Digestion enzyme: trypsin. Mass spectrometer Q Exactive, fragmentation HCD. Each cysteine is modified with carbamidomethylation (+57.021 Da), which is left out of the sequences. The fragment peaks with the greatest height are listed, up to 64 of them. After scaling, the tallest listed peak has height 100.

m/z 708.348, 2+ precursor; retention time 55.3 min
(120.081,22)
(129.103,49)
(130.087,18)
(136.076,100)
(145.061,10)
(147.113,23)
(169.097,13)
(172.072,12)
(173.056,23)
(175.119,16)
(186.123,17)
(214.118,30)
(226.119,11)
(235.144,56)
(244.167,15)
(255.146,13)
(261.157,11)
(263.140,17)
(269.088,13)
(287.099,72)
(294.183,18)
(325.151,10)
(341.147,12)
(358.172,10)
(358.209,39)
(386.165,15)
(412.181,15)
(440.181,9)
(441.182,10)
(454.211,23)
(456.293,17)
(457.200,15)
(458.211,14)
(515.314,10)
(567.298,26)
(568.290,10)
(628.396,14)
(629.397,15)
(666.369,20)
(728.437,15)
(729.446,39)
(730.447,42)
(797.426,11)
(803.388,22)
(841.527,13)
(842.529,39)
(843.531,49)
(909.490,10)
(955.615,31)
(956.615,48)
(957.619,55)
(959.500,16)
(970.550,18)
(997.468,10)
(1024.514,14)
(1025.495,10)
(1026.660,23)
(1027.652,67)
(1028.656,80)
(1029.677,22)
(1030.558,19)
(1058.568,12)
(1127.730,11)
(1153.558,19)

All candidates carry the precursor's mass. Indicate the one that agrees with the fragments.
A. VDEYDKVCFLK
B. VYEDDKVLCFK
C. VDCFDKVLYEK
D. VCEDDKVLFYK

B, sequence VYEDDKVLCFK. The b and y ion matches total 4 for A, 9 for B, 1 for C and 1 for D.

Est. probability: 99%
Identified fragments: 120.081 [immonium F], 129.103 [y(1)-18], 130.087 [y(1)-17], 136.076 [immonium Y], 147.113 [y(1)], 235.144 [a(2)], 263.140 [b(2)], 294.183 [y(2)], 454.211 [y(3)], 567.298 [y(4)], 666.369 [y(5)], 909.490 [y(7)], 1024.514 [y(8)], 1153.558 [y(9)]